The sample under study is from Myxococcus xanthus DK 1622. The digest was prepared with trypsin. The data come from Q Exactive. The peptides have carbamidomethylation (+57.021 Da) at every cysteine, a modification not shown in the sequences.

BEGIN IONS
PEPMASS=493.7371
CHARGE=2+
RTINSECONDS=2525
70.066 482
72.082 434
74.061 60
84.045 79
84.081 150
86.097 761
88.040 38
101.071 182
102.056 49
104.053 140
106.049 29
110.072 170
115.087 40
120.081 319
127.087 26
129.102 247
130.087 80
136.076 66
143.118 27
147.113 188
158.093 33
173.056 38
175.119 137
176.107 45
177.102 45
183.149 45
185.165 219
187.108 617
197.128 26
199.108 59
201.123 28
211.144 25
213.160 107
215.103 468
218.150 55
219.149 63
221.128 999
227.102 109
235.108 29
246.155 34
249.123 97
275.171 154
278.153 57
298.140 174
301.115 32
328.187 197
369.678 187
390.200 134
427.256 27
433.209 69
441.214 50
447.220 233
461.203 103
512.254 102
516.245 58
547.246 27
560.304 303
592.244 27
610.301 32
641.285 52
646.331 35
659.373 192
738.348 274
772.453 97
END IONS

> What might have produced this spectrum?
{"TFPEAYMK": "near certain, 99%"}

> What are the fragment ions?
a2 (221.128); immonium P (70.066); immonium F (120.081); y6 (738.348); y1-18 (129.102); y1 (147.113); y6^2 (369.678); int. PEA (298.140); immonium K-17 (84.081); immonium M (104.053); int. PEAY (461.203); y4 (512.254); b2 (249.123); y1-17 (130.087); immonium E-18 (84.045); immonium Y (136.076); a1 (74.061); y2 (278.153); y3 (441.214); immonium E (102.056); int. PEAYM (592.244)
Likely also present: DVLVIGDGAK (2+, m/z 493.78): b2 (215.103); y2 (218.150); y3 (275.171); b3 (328.187); y4 (390.200); b4 (427.256); y5 (447.220); y6 (560.304); y7 (659.373); y8 (772.453)